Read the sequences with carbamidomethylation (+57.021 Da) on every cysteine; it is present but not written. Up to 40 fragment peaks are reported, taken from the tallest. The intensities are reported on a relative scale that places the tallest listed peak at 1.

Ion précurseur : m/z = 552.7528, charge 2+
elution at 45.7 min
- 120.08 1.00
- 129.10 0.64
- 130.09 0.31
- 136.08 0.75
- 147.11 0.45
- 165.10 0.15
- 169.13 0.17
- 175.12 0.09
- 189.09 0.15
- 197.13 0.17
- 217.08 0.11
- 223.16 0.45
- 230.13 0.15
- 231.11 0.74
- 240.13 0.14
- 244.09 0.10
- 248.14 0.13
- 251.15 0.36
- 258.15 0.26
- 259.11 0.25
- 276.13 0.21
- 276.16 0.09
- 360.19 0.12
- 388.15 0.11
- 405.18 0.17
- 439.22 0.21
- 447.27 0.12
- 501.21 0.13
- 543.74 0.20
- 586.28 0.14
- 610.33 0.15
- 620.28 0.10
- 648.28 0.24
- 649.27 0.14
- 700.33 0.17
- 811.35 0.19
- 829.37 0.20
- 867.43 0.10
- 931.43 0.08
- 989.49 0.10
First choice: QFENFYEK (very high, 99%)
Share of listed intensity explained: 60%
Backbone bonds with an ion: 5 of 7
Protein match: Diguanylate cyclase (GGDEF) domain-containing protein (Ferpe_1152, H9UCK9)
Protein's organism: Fervidobacterium pennivorans
Precursor neutral mass: 1103.491 Da
Residues the ladder does not order: Q1-F2, Y6-E7
Ions assigned:
- 120.08 1.00 immonium F
- 129.10 0.64 y1-H2O+
- 130.09 0.31 y1-NH3+
- 136.08 0.75 immonium Y
- 147.11 0.45 y1+
- 165.10 0.15 none
- 169.13 0.17 none
- 175.12 0.09 none
- 189.09 0.15 none
- 197.13 0.17 none
- 217.08 0.11 none
- 223.16 0.45 none
- 230.13 0.15 none
- 231.11 0.74 none
- 240.13 0.14 none
- 244.09 0.10 internal-EN
- 248.14 0.13 a2+
- 251.15 0.36 none
- 258.15 0.26 y2-H2O+
- 259.11 0.25 b2-NH3+
- 276.13 0.21 b2+
- 276.16 0.09 none
- 360.19 0.12 none
- 388.15 0.11 b3-NH3+
- 405.18 0.17 b3+
- 439.22 0.21 y3+
- 447.27 0.12 none
- 501.21 0.13 b4-H2O+
- 543.74 0.20 parent-H2O++
- 586.28 0.14 y4+
- 610.33 0.15 none
- 620.28 0.10 none
- 648.28 0.24 b5-H2O+
- 649.27 0.14 none
- 700.33 0.17 y5+
- 811.35 0.19 none
- 829.37 0.20 y6+
- 867.43 0.10 none
- 931.43 0.08 none
- 989.49 0.10 none

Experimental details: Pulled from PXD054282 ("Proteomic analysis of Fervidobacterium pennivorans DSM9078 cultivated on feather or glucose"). The sample was sourced from Fervidobacterium pennivorans DSM 9078. Recorded for this sample: strain: DSM 9078; genome: CP003260. For digestion, trypsin was used. These spectra were measured on Orbitrap Exploris 480.